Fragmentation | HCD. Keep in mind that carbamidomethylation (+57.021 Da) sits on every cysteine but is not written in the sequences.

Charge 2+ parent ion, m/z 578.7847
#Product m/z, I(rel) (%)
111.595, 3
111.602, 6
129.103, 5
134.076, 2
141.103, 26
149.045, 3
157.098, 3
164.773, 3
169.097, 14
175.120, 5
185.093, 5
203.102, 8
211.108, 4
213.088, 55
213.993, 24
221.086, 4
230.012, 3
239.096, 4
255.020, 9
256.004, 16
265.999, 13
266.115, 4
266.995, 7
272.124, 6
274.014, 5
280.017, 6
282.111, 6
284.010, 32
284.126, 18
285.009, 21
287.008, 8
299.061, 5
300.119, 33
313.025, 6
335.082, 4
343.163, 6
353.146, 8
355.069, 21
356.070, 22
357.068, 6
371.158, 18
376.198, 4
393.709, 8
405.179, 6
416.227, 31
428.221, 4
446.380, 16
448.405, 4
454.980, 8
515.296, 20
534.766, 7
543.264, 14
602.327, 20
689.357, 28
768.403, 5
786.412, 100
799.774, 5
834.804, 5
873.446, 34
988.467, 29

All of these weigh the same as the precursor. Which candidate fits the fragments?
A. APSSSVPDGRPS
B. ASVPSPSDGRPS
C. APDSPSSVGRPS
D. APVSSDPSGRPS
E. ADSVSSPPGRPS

The answer is C, APDSPSSVGRPS.

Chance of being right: 99%
Peak labels:
mz,ion
203.102,y2
416.227,y4
515.296,y5
602.327,y6
689.357,y7
786.412,y8
393.709,y8^2+
873.446,y9
988.467,y10
543.264,y11^2+
169.097,b2
284.126,b3
371.158,b4
185.093,y2-H2O
768.403,y8-H2O
428.221,y9-H2O^2+
266.115,b3-H2O
353.146,b4-H2O
141.103,a2
343.163,a4
129.103,int(VG-CO)
157.098,int(VG)
213.088,int(PD)
272.124,int(SPS)
282.111,int(PDS-H2O)
300.119,int(PDS)